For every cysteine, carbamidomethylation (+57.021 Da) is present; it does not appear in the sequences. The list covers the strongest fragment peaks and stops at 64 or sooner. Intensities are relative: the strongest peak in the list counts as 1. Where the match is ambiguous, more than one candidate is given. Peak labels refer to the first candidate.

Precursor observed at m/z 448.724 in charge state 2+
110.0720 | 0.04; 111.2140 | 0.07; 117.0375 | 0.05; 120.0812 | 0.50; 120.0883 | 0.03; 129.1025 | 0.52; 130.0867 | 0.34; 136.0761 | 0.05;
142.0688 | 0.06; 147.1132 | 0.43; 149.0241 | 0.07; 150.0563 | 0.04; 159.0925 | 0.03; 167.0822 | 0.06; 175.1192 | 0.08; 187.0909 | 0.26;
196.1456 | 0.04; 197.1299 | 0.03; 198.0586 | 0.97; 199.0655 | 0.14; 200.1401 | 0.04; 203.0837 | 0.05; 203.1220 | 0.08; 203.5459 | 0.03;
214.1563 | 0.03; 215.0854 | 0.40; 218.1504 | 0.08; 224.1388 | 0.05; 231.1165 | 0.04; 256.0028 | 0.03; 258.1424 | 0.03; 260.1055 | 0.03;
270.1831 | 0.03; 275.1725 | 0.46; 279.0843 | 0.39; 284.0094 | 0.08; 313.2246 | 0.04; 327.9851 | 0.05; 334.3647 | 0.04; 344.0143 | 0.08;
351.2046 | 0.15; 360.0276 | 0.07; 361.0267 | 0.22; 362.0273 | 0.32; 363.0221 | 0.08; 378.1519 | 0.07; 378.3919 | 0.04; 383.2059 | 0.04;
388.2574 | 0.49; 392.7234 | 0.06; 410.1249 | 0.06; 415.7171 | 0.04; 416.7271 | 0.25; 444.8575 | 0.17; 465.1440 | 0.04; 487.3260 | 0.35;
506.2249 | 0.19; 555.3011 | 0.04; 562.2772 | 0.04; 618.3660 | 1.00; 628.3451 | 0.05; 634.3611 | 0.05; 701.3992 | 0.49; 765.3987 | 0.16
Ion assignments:
y1-H2O: 129.1025
y1-NH3: 130.0867
y1: 147.1132
y2-H2O: 200.1401
b2-CH4SO: 215.0854
y2: 218.1504
y3-NH3: 258.1424
internal VLG: 270.1831
y3: 275.1725
b2: 279.0843
y7-CH4SO^2: 351.2046
internal M(ox)MV: 378.1519
y7^2: 383.2059
y4: 388.2574
b3: 410.1249
parent-CH4SO^2: 416.7271
y5: 487.3260
y6: 618.3660
y7-CH4SO: 701.3992
y7: 765.3987
Possible identities:
- MM(ox)MVLGAK | near certain, 98%
Elemental formula: C37H69N9O10S3 | Calculated mass: 895.4330 Da | Bond coverage: 7 of 7 | Protein match: Chromodomain-helicase-DNA-binding protein 4 (CHD4, Q14839) | Protein positions: 201-208 | Neutral mass: 895.433 Da

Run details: Sample organism: Homo sapiens. Protease for the digest: trypsin. Fragmentation was done with HCD.